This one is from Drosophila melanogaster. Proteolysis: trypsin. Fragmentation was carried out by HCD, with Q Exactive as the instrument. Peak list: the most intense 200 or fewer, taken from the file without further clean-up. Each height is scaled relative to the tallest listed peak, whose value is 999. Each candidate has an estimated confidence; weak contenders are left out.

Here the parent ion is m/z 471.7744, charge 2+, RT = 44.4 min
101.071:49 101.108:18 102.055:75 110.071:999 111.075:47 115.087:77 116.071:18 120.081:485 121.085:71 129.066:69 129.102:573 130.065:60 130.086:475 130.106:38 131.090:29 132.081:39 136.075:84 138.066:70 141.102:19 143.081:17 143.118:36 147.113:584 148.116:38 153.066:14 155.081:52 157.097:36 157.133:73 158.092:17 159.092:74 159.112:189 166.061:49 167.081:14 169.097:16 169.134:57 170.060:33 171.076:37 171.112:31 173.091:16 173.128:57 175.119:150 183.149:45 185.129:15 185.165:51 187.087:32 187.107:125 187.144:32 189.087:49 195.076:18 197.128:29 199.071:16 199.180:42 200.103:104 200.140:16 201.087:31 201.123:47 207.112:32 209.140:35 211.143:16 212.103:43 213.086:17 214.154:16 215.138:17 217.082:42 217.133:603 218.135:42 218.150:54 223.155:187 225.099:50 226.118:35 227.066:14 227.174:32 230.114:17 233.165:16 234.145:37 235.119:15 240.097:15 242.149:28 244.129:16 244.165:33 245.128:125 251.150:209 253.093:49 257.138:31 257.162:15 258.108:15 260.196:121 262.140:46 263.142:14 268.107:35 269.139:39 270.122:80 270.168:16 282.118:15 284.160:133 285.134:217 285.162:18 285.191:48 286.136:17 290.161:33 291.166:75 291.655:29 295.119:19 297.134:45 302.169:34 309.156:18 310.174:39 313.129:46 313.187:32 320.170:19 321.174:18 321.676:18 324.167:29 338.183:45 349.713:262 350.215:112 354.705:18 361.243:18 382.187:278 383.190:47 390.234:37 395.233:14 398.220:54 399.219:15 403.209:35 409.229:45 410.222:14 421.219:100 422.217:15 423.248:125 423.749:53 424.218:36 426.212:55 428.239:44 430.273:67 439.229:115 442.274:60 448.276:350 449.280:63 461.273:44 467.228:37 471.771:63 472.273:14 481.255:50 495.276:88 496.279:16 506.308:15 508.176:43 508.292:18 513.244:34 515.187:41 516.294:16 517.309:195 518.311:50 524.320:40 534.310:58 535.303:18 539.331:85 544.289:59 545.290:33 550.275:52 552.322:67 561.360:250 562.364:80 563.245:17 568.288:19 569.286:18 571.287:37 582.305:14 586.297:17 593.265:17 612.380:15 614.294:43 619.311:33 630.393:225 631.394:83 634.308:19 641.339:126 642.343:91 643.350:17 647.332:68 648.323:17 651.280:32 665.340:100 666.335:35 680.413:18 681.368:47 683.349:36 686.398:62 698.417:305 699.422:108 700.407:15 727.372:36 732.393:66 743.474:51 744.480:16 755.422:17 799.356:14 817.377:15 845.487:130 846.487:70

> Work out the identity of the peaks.
147.113 y1 +K, 260.196 y2 +I, 361.243 y3 +T, 448.276 y4 +S, 561.360 y5 +I, 698.417 y6 +H, 349.713 y6++, 845.487 y7 +F, 423.248 y7++, 245.128 b2 +PF, 382.187 b3 +H, 495.276 b4 +I, 582.305 b5 +S, 291.655 b5++, 683.349 b6 +T, 129.102 y1-H2O, 130.086 y1-NH3, 680.413 y6-H2O, 665.340 b6-H2O, 217.133 a2, 471.771 prec++, 171.076 int(ST-H2O), 173.128 int(IS-CO), 187.144 int(TI-CO), 189.087 int(ST), 197.128 int(TI-H2O), 201.123 int(IS), 215.138 int(TI), 223.155 int(HI-CO), 251.150 int(HI), 257.138 int(FH-CO), 284.160 int(IST-H2O), 285.134 int(FH), 302.169 int(IST), 320.170 int(HIS-H2O), 338.183 int(HIS), 398.220 int(FHI), 439.229 int(HIST), 101.108 imm(K), 110.071 imm(H), 120.081 imm(F), 111.075 imm(H) iso1, 121.085 imm(F) iso1, 130.106 y1-H2O iso1, 131.090 y1-NH3 iso1, 148.116 y1 iso1, 218.135 a2 iso1, 285.162 int(IST-H2O) iso1, 286.136 int(FH) iso1, 350.215 y6++ iso1, 383.190 b3 iso1, 399.219 int(FHI) iso1, 423.749 y7++ iso1, 449.280 y4 iso1, 472.273 prec++ iso1, 496.279 b4 iso1, 562.364 y5 iso1, 699.422 y6 iso1, 846.487 y7 iso1

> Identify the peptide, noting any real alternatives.
PFHISTIK - very high, 99%